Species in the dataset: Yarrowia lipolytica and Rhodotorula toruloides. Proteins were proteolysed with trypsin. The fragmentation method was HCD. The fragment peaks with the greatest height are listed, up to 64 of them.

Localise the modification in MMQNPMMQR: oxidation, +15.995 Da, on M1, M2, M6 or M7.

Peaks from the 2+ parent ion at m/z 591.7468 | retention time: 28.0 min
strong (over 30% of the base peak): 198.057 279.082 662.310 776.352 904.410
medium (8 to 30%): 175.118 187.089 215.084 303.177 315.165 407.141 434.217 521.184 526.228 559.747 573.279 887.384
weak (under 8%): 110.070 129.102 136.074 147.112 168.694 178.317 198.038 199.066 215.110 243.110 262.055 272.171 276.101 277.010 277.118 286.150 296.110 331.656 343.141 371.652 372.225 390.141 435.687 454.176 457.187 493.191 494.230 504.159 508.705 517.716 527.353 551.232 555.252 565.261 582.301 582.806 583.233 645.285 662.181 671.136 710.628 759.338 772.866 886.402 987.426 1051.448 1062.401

The modification sits at M2, so the peptide is MM[Oxidation]QNPMMQR. When tested against y8++ at 526.228 and y8 at 1051.448, the placement at M2 holds and the placement at M1 does not. The signal assigned to y5 at 662.310, y6 at 776.352 and y7 at 904.410 is compatible with M2 and not with M6. Modification at M2 explains y5 at 662.310, y6 at 776.352 and y7 at 904.410; modification at M7 does not.

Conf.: 0.99
Annotated peaks: 175.118 [y1] | 303.177 [y2] | 434.217 [y3] | 565.261 [y4] | 662.310 [y5] | 331.656 [y5++] | 776.352 [y6] | 904.410 [y7] | 1051.448 [y8] | 526.228 [y8++] | 279.082 [b2] | 407.141 [b3] | 521.184 [b4] | 286.150 [y2-NH3] | 645.285 [y5-NH3] | 887.384 [y7-NH3] | 494.230 [y8-CH4SO++] | 517.716 [y8-NH3++] | 215.084 [b2-CH4SO] | 343.141 [b3-CH4SO] | 457.187 [b4-CH4SO] | 504.159 [b4-NH3] | 493.191 [a4] | 559.747 [p-CH4SO++] | 583.233 [p-NH3++] | 243.110 [QN internal] | 276.101 [M[Oxidation]Q internal] | 390.141 [M[Oxidation]QN internal]